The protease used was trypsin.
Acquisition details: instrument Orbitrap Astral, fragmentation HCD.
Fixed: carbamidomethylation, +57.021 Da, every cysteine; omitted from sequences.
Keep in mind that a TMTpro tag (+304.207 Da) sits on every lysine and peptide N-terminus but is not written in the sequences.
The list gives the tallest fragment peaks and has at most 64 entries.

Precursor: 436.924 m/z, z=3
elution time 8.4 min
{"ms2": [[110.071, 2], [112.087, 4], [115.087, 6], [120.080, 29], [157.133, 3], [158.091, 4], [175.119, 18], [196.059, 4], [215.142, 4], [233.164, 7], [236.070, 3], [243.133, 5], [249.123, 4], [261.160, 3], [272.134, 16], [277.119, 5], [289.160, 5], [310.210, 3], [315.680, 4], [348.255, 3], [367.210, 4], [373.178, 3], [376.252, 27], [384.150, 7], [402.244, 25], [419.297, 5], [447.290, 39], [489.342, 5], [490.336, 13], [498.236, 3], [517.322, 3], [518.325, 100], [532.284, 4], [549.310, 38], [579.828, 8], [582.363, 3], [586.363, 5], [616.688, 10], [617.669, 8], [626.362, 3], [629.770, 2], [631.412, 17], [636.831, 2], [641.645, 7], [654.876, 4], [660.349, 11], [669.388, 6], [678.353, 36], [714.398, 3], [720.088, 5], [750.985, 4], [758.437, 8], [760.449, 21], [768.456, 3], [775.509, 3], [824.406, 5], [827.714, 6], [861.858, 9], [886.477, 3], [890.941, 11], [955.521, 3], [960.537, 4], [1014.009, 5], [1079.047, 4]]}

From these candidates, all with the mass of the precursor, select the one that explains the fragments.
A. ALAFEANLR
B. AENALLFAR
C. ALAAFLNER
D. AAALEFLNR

Answer: D

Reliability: near certain, 99%
Annotated peaks: 112.087 (imm. R-NH3) | 120.080 (imm. F) | 158.091 (y(1)-NH3) | 175.119 (y(1)) | 233.164 (FL-CO internal) | 243.133 (LE internal) | 249.123 (EF-CO internal) | 261.160 (FL internal) | 272.134 (y(2)-NH3) | 277.119 (EF internal) | 289.160 (y(2)) | 348.255 (a(1)) | 376.252 (b(1)) | 402.244 (y(3)) | 419.297 (a(2)) | 447.290 (b(2)) | 490.336 (a(3)) | 518.325 (b(3)) | 532.284 (y(4)-NH3) | 549.310 (y(4)) | 631.412 (b(4)) | 660.349 (y(5)-H2O) | 678.353 (y(5)) | 760.449 (b(5))